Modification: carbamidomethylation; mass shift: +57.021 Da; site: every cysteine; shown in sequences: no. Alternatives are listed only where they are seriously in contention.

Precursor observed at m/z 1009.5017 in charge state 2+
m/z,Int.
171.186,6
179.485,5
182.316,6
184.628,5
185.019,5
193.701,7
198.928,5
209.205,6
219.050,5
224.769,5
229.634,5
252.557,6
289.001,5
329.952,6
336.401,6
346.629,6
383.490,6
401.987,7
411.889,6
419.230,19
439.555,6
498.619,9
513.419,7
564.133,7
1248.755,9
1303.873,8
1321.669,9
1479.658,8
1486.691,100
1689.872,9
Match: VTFALPDDEAEDTSPLAVK - toss-up
Peak assignments:
b4	419.230
y14	1486.691

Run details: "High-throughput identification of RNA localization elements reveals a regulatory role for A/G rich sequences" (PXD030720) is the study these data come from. Taxon: Mus musculus. The study identifies RNA sequence elements in mouse 3′ UTRs that direct transcripts to neurites, using a massively parallel reporter assay in neuronal cell lines. Proteins binding the identified localization elements were found by pull-down with desthiobiotinylated RNA probes from lysates of differentiated CAD or N2a cells, followed by LC-MS/MS. The sample: material: RNA pull-down eluate from differentiated neuronal cell lysate; extract: desthiobiotinylated RNA affinity purification. Proteins were cut into peptides with trypsin. Instrument: Q Exactive HF. Processing: isotope clusters collapsed and converted to charge 1; other peaks left as measured.